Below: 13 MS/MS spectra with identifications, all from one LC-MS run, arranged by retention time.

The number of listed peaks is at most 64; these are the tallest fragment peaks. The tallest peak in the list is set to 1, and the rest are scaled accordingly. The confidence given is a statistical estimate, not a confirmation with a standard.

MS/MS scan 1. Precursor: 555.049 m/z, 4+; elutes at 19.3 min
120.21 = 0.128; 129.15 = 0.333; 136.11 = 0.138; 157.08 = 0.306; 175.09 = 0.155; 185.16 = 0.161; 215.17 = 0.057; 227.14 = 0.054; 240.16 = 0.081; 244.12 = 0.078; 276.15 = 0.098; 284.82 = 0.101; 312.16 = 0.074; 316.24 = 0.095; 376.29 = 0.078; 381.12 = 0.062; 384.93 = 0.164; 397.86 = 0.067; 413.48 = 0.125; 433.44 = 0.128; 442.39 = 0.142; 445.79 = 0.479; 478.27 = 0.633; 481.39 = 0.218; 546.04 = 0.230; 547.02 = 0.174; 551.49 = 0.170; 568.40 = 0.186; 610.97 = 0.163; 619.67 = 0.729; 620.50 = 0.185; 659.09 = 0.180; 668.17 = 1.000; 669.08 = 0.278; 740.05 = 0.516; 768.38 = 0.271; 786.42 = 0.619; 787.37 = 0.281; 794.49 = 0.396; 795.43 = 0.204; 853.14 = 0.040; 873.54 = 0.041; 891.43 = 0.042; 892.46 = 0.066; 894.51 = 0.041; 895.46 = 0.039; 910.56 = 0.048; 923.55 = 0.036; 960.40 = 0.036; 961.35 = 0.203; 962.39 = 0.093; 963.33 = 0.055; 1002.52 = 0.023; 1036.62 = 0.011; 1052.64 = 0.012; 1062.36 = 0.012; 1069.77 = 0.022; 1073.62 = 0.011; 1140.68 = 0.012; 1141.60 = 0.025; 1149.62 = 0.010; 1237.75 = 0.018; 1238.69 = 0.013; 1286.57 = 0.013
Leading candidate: DQLRDASPPPAFKPEPPKAR, 0.99
Explained intensity: 60% | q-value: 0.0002
Matched peaks:
immonium F	120.21
y1-H2O	157.08
y1	175.09
b2-NH3	227.14
b2	244.12
y5++	284.82
y10+++	381.12
y7++	397.86
y11+++	413.48
b8++	442.39
y12+++	445.79
y13+++	478.27
y5-NH3	551.49
y5	568.40
y11++	619.67
y12-H2O++ or y18+++	659.09
y12++	668.17
b7-H2O	768.38
b7	786.42
b7 isotope	787.37
y7	794.49
y16++	853.14
y9	1069.77
y10	1140.68
y11	1237.75
y11 isotope	1238.69

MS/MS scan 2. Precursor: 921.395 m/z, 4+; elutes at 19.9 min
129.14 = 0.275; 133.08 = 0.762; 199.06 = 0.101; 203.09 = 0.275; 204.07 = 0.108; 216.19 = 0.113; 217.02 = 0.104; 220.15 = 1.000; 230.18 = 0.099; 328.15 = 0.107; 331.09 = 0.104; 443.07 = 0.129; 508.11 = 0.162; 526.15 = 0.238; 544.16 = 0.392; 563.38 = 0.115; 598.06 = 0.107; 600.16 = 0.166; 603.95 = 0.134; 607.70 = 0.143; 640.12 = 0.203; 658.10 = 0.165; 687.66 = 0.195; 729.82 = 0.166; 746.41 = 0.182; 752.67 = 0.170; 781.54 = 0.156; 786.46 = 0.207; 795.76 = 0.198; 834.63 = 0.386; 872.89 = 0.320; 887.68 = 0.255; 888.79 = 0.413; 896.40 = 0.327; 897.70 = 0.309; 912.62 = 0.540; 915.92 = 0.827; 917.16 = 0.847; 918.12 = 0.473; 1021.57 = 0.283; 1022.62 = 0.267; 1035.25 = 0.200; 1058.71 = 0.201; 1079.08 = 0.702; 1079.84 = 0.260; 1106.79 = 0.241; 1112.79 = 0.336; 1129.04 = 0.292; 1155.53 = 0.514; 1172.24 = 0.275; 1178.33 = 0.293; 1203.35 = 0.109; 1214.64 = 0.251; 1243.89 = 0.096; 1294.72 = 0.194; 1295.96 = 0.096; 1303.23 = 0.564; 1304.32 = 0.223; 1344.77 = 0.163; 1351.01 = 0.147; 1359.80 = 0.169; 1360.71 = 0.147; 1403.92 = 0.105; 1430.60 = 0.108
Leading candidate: [Gln->pyro-Glu]-QSEDTNPESKESDTKNEVNGTSEDIKSEGDTQSN, 0.90
Explained intensity: 44% | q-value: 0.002
Matched peaks:
y1	133.08
b2	199.06
y2-NH3	203.09
y2	220.15
b3	328.15
y3-NH3	331.09
b4	443.07
b5-H2O	526.15
b5	544.16
b6	658.10
b16++	887.68
parent-H2O++++	917.16
b28+++	1021.57
b19++	1058.71
b30+++	1079.08
b31+++	1112.79
b32+++	1155.53
b22-H2O++	1172.24
b24++	1303.23
b25++	1359.80
b13	1430.60

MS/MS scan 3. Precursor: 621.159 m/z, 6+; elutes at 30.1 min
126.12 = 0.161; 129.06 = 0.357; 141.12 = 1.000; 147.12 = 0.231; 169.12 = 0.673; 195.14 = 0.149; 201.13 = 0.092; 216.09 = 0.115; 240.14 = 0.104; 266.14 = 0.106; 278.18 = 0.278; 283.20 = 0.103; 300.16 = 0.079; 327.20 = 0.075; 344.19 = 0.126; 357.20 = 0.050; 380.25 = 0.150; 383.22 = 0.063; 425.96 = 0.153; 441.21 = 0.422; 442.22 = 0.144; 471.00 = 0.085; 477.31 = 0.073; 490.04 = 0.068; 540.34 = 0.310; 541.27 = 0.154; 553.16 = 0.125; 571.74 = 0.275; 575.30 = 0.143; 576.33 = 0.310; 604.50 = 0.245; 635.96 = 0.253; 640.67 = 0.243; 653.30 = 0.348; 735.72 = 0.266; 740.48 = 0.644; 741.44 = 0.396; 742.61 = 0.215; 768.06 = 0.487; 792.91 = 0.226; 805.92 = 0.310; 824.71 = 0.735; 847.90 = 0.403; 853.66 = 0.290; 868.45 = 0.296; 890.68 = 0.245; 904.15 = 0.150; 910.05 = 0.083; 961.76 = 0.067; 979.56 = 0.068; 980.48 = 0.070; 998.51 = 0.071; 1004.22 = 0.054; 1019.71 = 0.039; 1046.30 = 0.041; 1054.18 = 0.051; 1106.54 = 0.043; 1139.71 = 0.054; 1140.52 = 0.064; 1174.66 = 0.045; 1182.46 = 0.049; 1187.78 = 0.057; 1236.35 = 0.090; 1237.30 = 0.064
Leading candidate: APPPPGKPAAQNVHSEQKLPHDATLGSQQSLVYMK, 0.90
Explained intensity: 41% | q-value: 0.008
Matched peaks:
y1-H2O	129.06
a2	141.12
y1	147.12
b2	169.12
b3	266.14
y2	278.18
y5++	327.20
y3	441.21
y4	540.34
y5	653.30
y6	740.48
y6 isotope	741.44
y7	868.45
y8-NH3	979.56
y10	1140.52

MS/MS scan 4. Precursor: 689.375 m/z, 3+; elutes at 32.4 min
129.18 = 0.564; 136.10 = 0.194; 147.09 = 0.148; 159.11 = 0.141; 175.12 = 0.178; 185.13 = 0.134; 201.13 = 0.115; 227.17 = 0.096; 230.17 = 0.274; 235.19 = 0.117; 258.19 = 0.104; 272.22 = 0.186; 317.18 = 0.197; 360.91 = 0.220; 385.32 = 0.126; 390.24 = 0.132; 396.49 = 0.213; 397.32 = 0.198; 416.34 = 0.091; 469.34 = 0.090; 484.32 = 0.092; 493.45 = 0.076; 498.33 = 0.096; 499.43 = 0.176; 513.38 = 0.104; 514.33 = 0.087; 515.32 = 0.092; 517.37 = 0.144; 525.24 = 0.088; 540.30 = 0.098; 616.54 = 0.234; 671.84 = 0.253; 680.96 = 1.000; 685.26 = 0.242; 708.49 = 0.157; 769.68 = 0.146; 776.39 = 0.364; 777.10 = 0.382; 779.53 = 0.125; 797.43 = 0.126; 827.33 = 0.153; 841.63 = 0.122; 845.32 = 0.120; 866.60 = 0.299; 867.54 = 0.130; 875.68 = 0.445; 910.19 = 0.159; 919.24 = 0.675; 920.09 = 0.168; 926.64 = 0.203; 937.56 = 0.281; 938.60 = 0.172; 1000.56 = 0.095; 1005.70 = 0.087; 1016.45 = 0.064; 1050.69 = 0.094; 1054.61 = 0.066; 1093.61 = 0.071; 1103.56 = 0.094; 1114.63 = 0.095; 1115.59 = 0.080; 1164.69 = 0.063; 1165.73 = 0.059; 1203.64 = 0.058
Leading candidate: TKSPTPESSTIASYVTLRK, 0.99
Explained intensity: 46% | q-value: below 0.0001
Matched peaks:
y1-H2O	129.18
immonium Y	136.10
y1	147.09
b3++	159.11
b2	230.17
b5++	258.19
b3	317.18
y6++	390.24
y3	416.34
y8++	469.34
b5	515.32
y4	517.37
y5	616.54
y14++	776.39
y6	779.53
y7	866.60
y7 isotope	867.54
y16++	875.68
y17-H2O++	910.19
y17++	919.24
y8	937.56
y8 isotope	938.60
b10	1016.45
y9	1050.69

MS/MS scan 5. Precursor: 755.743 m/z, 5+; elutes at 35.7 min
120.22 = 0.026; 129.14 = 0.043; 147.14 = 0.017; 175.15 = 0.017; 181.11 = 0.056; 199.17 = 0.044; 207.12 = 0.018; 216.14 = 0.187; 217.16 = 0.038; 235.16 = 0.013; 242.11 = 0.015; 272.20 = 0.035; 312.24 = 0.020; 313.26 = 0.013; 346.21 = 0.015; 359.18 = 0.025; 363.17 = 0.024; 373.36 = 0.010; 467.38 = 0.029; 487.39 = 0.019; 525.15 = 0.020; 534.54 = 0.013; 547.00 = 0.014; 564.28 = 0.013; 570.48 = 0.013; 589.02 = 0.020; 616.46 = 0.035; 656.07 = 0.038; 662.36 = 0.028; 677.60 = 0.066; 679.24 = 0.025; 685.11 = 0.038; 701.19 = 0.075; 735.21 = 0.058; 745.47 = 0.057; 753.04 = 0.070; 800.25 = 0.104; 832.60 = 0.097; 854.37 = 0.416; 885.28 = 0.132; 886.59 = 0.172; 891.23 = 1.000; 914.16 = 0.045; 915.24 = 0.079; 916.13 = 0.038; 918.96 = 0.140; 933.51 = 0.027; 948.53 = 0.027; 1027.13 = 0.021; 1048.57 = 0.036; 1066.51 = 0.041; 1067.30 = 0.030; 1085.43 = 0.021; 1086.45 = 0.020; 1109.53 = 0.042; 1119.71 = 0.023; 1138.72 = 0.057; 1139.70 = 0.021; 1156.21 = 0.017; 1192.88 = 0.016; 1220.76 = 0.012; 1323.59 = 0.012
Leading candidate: SQFSESESRSPLEEESHSTWMFKDSTEEKSPR, 0.99
Explained intensity: 26% | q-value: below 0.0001
Matched peaks:
immonium F	120.22
b2-NH3	199.17
b2	216.14
y2	272.20
y3	359.18
b3	363.17
y8++	467.38
y5	616.46
y11++	662.36
y17+++	685.11
y6	745.47
a8	854.37
y8	933.51
y17++	1027.13
y9	1048.57

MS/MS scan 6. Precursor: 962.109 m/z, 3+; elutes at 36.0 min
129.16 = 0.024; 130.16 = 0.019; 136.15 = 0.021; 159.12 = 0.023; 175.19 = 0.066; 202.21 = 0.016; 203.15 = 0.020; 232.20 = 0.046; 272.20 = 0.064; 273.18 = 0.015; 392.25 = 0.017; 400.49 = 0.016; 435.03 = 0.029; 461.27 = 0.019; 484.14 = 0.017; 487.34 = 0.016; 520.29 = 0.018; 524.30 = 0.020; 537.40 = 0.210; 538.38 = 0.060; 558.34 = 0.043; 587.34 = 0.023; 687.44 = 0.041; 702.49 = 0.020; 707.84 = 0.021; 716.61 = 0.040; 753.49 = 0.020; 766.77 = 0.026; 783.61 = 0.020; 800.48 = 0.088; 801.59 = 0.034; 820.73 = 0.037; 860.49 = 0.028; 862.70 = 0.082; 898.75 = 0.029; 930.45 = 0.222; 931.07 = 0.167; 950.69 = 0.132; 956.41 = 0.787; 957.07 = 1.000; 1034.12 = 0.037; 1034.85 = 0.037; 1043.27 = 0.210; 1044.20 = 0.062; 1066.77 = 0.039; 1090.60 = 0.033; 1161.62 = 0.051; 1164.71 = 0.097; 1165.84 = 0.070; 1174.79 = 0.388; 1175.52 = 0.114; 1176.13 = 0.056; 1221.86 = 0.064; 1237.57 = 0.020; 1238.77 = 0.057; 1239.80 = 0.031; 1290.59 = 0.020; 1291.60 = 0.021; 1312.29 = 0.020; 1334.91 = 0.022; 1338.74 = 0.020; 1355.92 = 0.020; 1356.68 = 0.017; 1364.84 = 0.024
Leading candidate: QASRDLEQPSYRYEASSYTDQFSR, 0.99
Explained intensity: 51% | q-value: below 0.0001
Matched peaks:
immonium Y	136.15
y1	175.19
y4	537.40
y4 isotope	538.38
b5	558.34
b12++	716.61
y6	753.49
b7	800.48
b7 isotope	801.59
b14++	862.70
y15++	930.45
parent-H2O+++	956.41
y17-H2O++	1034.12
y17++	1043.27
b18++	1066.77
y9	1090.60
y10	1161.62
b20++	1174.79
y20++	1221.86
b21++	1238.77
y11	1290.59
b23++	1355.92

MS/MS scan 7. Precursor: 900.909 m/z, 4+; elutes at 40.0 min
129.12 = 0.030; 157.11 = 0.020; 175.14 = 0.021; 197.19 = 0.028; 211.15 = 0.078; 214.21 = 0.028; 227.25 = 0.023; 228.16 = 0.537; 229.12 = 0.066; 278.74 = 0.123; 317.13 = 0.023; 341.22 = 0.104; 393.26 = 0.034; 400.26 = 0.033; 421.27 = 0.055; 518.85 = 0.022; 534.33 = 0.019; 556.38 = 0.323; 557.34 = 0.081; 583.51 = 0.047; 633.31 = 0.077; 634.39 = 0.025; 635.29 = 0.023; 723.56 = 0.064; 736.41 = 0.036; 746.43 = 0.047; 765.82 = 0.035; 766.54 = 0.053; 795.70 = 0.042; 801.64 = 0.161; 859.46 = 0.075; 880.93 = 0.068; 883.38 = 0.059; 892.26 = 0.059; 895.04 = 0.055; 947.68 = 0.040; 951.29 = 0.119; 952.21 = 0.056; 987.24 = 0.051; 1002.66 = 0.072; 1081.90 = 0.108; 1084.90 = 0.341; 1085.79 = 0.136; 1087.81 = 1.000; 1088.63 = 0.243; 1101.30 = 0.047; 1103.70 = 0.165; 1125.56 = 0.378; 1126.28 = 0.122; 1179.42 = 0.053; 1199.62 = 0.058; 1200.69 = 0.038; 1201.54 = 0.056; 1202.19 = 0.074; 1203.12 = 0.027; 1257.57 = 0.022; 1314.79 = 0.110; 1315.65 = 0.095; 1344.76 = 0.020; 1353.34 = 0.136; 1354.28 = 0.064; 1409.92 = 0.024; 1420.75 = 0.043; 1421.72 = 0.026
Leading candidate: VQIPVSHPDPEPVSDNEDDSYDEEVHDPRAGR, 0.90
Explained intensity: 59% | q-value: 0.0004
Matched peaks:
y1-H2O	157.11
y1	175.14
b2-NH3	211.15
y2-H2O	214.21
b2	228.16
y5++	278.74
b3	341.22
b4-NH3	421.27
y9++	518.85
y5	556.38
y5 isotope	557.34
y10++	583.51
y13++	765.82
y21+++	801.64
y15++	880.93
y17++	1002.66
y29-H2O+++ or y29-NH3+++	1081.90
y29+++	1087.81
y19++	1103.70
y30+++	1125.56
b11	1199.62
b11 isotope	1200.69
y21++	1201.54
y23++	1314.79
y25++	1420.75

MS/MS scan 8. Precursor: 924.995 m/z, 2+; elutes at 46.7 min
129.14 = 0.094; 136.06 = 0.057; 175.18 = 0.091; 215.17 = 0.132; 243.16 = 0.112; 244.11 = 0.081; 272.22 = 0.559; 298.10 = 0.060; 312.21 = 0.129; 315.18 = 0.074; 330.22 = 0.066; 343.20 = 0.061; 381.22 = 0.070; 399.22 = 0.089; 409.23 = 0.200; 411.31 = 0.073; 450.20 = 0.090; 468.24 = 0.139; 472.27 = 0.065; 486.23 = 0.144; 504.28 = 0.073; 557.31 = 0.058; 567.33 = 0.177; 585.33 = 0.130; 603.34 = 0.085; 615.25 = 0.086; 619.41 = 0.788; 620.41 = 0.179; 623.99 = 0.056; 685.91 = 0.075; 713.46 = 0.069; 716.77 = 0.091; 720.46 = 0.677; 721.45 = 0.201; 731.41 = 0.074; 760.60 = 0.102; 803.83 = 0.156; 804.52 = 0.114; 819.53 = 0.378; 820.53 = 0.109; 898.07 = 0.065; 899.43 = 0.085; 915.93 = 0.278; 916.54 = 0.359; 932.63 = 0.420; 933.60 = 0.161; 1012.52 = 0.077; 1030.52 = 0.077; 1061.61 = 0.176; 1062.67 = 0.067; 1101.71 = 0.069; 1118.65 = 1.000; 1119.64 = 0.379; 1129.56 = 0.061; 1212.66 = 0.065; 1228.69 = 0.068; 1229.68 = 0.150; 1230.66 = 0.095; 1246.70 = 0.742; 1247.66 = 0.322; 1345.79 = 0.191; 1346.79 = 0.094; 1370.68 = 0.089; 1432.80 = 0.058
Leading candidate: ELSSSVQGELVTPLHPR, 0.99
Explained intensity: 82% | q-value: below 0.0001
Matched peaks:
y1	175.18
a2	215.17
b2	243.16
y2	272.22
b3-H2O	312.21
b3	330.22
b4-H2O	399.22
y3	409.23
b5-H2O	486.23
b5	504.28
b6-H2O	585.33
b6	603.34
y5	619.41
y5 isotope	620.41
y11++	623.99
b7-H2O	713.46
y6	720.46
y6 isotope	721.45
b7	731.41
y14++	760.60
y15++	803.83
y7	819.53
y7 isotope	820.53
b9-H2O	899.43
parent-H2O++	915.93
y8	932.63
y8 isotope	933.60
b10-H2O	1012.52
b10	1030.52
y9	1061.61
y9 isotope	1062.67
y10	1118.65
y10 isotope	1119.64
b11	1129.56
b12-H2O	1212.66
y11-H2O	1228.69
y11-NH3	1229.68
b12	1230.66
y11	1246.70
y11 isotope	1247.66
y12	1345.79
y12 isotope	1346.79
y13	1432.80

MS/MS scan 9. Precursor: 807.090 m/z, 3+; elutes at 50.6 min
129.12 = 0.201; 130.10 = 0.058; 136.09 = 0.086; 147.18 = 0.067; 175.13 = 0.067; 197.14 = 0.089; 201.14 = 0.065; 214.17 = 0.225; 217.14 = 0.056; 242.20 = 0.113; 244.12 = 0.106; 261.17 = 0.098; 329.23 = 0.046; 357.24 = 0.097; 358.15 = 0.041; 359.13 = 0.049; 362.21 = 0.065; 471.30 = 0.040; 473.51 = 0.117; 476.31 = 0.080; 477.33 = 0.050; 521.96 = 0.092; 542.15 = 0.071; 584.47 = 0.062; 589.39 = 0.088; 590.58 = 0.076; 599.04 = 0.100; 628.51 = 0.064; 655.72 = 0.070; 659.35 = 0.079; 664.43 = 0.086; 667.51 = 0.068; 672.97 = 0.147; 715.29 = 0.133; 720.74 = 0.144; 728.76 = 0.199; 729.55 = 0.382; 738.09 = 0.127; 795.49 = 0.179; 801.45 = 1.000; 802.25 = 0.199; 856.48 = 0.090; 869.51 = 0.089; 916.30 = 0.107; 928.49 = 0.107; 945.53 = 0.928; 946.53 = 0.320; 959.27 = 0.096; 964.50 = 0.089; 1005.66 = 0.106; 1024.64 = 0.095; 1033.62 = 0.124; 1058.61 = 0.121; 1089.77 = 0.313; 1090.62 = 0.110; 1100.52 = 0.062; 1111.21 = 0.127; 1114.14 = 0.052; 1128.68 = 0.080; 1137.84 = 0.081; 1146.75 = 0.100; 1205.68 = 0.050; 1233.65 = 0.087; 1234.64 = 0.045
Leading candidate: QLSENRKPFNFLPMQINTNK, 0.99
Explained intensity: 53% | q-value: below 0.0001
Matched peaks:
y1-H2O	129.12
y1	147.18
a2	214.17
b2	242.20
y2-NH3	244.12
y2	261.17
b3	329.23
y3	362.21
y8++	473.51
y4	476.31
y5	589.39
b10-H2O++	599.04
b12++	738.09
parent-H2O+++	801.45
b7	856.48
b15++	916.30
y8-NH3	928.49
y8	945.53
y8 isotope	946.53
y9	1058.61
y18++	1089.77
b9	1100.52
y10	1205.68

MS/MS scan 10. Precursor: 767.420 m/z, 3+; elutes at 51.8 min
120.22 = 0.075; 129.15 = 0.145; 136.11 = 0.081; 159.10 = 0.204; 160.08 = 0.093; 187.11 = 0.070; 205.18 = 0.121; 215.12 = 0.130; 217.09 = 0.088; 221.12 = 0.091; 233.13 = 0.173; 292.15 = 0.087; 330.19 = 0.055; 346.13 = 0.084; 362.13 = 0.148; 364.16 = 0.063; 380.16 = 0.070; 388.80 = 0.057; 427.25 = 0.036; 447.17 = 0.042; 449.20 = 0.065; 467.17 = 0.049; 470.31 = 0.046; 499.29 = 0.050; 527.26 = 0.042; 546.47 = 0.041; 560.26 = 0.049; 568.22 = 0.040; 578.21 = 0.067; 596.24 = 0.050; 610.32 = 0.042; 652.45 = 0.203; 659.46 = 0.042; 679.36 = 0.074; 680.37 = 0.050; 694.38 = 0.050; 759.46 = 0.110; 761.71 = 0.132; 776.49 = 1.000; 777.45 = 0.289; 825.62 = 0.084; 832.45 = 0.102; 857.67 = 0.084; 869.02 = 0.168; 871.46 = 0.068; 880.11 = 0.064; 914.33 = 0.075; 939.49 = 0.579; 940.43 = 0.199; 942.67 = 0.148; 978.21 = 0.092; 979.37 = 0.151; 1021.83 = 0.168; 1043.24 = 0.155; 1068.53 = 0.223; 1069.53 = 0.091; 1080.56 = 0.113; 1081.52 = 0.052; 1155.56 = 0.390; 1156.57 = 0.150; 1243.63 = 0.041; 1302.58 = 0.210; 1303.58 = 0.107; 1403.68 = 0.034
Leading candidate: SKEELSQAEKDLAVLQDKLR, 0.90
Explained intensity: 10% | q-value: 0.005
Matched peaks:
y5++	330.19
y5	659.46
parent-H2O+++	761.71
y15++	857.67
y7	871.46
y16++	914.33
y8	942.67
y18++	1043.24

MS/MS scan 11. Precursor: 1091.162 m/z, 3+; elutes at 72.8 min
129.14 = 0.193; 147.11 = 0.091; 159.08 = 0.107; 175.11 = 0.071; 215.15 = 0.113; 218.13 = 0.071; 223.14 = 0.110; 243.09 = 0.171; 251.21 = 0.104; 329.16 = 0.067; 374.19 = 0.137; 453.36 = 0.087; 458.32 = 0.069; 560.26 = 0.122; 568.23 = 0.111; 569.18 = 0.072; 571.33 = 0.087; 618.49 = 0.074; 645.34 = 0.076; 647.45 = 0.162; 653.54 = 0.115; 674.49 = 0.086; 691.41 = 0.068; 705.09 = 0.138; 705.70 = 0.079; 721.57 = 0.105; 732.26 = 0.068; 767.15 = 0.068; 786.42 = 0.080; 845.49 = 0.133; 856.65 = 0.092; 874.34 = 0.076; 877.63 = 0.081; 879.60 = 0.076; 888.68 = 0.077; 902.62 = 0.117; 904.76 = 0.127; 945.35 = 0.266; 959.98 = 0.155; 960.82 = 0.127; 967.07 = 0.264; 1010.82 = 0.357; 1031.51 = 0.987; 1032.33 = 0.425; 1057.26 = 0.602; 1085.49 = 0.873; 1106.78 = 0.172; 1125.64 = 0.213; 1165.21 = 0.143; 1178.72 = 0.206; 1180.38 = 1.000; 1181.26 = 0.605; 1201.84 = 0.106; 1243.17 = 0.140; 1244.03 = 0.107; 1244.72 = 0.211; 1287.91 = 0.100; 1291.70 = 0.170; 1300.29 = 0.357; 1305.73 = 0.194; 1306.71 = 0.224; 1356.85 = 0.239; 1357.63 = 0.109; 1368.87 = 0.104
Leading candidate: ELMWLNEKEEEEVGFDWSDRNTNMAAK, 0.90
Explained intensity: 36% | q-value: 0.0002
Matched peaks:
y1-H2O	129.14
y1	147.11
immonium W	159.08
a2	215.15
y2	218.13
b2	243.09
b3	374.19
y8++	453.36
b4	560.26
y15+++	571.33
y6-NH3	618.49
a5	645.34
y11++	647.45
y12++	705.09
y7-NH3	732.26
y15++	856.65
y23+++	904.76
y24+++	967.07
y25+++	1010.82
parent-H2O+++	1085.49
y20++	1178.72
y21++	1243.17
y22++	1300.29
y23++	1356.85

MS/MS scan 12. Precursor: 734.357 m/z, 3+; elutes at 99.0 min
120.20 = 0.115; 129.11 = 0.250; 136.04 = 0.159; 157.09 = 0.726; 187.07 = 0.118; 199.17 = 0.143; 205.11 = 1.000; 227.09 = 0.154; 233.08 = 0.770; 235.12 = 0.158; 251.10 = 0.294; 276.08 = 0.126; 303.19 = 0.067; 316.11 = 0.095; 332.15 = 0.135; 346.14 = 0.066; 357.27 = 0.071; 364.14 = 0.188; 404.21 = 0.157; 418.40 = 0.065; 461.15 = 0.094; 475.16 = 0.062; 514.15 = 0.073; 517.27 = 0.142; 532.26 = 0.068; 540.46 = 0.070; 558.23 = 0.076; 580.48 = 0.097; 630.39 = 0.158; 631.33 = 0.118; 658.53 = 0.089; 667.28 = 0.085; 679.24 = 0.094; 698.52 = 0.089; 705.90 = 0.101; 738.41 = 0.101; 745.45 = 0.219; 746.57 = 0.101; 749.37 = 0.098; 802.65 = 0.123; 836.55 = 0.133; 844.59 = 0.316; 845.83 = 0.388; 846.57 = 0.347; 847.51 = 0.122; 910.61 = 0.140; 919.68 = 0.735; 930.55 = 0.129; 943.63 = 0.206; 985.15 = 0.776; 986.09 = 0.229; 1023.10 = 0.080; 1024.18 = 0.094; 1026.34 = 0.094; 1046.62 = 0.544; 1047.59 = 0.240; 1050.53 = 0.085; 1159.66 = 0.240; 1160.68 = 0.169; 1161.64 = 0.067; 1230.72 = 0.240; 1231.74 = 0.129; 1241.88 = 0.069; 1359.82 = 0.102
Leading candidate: TMMFSEDEALCVVDLLKEK, 0.99
Explained intensity: 63% | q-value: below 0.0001
Matched peaks:
immonium F	120.20
y1-H2O	129.11
a2	205.11
b2	233.08
y2	276.08
b3-H2O	346.14
b3	364.14
y3	404.21
y4	517.27
y10++	580.48
y5	630.39
b12++	679.24
y6	745.45
y6 isotope	746.57
y14++	802.65
y7	844.59
y15++	845.83
y16-H2O++	910.61
y16++	919.68
y8	943.63
y17++	985.15
y9	1046.62
y9 isotope	1047.59
y18++	1050.53
y10	1159.66
y10 isotope	1160.68
y11	1230.72
y11 isotope	1231.74
y12	1359.82

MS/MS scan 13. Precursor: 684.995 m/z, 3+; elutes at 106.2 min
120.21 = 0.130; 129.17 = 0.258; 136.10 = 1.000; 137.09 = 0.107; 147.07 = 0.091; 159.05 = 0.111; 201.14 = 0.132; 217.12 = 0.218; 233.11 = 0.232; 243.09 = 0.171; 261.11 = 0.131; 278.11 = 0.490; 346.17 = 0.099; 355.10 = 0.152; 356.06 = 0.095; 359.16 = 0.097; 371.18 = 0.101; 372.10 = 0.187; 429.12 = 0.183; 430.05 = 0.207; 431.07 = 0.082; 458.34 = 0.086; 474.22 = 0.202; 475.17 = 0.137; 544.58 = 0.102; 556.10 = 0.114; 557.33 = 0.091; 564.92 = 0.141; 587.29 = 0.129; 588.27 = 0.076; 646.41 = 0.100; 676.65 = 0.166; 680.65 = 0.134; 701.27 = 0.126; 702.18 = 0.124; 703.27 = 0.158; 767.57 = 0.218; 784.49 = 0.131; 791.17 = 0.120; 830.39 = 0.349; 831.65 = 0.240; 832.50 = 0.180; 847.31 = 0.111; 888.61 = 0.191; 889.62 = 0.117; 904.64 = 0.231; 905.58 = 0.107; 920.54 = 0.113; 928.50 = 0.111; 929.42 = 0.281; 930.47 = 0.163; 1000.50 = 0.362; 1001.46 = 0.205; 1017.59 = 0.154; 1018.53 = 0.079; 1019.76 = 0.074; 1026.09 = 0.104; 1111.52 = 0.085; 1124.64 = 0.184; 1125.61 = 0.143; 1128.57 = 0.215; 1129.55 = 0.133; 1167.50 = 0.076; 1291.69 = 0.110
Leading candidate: YNLEELYQAVENLCSHK, 0.99
Explained intensity: 48% | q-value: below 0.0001
Matched peaks:
immonium Y	136.10
y1	147.07
b2-NH3	261.11
b2	278.11
y3	371.18
y4	474.22
y10++	564.92
y5	587.29
y11++	646.41
y6	701.27
y13++	767.57
y7	830.39
y15++	888.61
y8	929.42
y8 isotope	930.47
y9	1000.50
y9 isotope	1001.46
y10-NH3	1111.52
b9	1124.64
b9 isotope	1125.61
y10	1128.57
y10 isotope	1129.55
y11	1291.69

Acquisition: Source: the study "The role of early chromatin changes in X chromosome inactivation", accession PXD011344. The sample analysed here came from Mus musculus. Sample details: strain: TX1072 female embryonic stem cell line or derived clone; material: embryonic stem cell nuclear extract; extract: anti-FLAG immunoprecipitation, on-bead digest. Cleaved with trypsin. Measured on Orbitrap Fusion (HCD). Fragment masses are of low resolution, good to about 0.5 m/z.